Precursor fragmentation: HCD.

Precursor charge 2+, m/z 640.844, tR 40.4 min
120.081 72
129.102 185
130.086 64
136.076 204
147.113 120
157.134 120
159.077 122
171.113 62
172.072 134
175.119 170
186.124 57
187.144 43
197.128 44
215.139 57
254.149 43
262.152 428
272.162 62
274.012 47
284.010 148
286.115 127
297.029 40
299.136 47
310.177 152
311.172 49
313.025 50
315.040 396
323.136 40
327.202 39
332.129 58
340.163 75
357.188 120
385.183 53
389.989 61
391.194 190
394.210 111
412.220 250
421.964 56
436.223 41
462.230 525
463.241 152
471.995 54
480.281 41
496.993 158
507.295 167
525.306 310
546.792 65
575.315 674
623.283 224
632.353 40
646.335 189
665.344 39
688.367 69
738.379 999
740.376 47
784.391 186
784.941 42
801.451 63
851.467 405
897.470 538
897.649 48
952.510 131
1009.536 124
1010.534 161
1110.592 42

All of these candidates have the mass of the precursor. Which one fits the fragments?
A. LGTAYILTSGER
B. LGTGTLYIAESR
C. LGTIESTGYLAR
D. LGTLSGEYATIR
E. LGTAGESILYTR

Chosen: B (LGTGTLYIAESR). Matched b and y ions per candidate: 5 for A, 11 for B, 5 for C, 5 for D and 5 for E.

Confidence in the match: near certain, 99%
Identified fragments:
y1 175.119
y2 262.152
y3 391.194
y4 462.230
y5 575.315
y6 738.379
y7 851.467
y8 952.510
y9 1009.536
b2 171.113
b3 272.162
y10-18(2+) 546.792
b3-18 254.149
b4-18 311.172
b5-18 412.220
b6-18 525.306
b7-18 688.367
b8-18 801.451
int. GT 159.077
int. TL-28 187.144
int. TL-18 197.128
int. TL 215.139
Imm-Y 136.076